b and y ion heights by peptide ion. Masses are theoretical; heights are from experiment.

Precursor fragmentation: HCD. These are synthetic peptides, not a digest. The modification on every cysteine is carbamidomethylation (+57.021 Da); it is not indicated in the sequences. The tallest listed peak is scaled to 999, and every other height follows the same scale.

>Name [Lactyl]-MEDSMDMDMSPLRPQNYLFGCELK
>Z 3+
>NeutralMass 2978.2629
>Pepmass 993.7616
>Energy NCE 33
m/e,RelativeIntensity,Annotation
147.113,999,y1+
260.197,996,y2+
389.239,207,y3+
549.270,136,y4+
606.292,331,y5+
1324.087,814,y22++

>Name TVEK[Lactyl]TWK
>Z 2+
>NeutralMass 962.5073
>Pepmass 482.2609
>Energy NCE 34
m/e,RelativeIntensity,Annotation
147.113,139,y1+
201.123,256,b2+
316.169,34,b5++
330.166,129,b3+
333.192,311,y2+
382.203,5,y5++
431.737,21,y6++
434.240,307,y3+
530.282,21,b4+
634.356,247,y4+
763.398,999,y5+
862.467,125,y6+

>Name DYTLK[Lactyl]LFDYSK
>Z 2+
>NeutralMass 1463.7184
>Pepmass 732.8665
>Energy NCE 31
m/e,RelativeIntensity,Annotation
147.113,412,y1+
234.145,473,y2+
279.098,703,b2+
380.145,804,b3+
397.208,406,y3+
477.253,31,b7++
486.755,20,y7++
493.229,111,b4+
512.235,492,y4+
543.297,186,y8++
593.821,29,y9++
616.298,18,b9++
659.304,794,y5+
693.345,108,b5+
772.388,999,y6+
806.429,15,b6+
953.498,22,b7+
972.504,976,y7+
1085.588,335,y8+
1186.635,367,y9+

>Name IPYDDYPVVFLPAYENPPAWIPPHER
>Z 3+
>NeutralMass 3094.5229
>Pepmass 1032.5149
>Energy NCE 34
m/e,RelativeIntensity,Annotation
175.119,193,y1+
211.144,153,b2+
304.162,65,y2+
489.234,53,b4+
538.273,47,y4+
600.320,351,y10++
635.326,999,y5+
748.410,206,y6+
767.325,139,b6+
934.489,62,y7+
963.446,164,b8+
1005.526,50,y8+
1062.514,218,b9+
1102.579,377,y9+
1199.632,529,y10+
1209.583,181,b10+
1313.675,152,y11+
1322.667,102,b11+
1442.718,55,y12+
1773.871,55,y15+

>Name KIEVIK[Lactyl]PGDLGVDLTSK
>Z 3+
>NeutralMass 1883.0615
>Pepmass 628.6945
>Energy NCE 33
m/e,RelativeIntensity,Annotation
147.113,95,y1+
234.145,160,y2+
242.186,46,b2+
335.193,212,y3+
360.200,22,y7++
371.229,108,b3+
392.252,31,b6++
416.742,20,y8++
448.277,196,y4+
469.289,14,b8++
470.297,268,b4+
551.293,314,y11++
563.304,304,y5+
583.381,643,b5+
651.351,116,y12++
662.372,175,y6+
719.393,999,y7+
783.497,588,b6+
832.477,348,y8+
947.504,230,y9+
1004.526,309,y10+
1052.599,259,b9+
1101.579,916,y11+
1222.704,22,b11+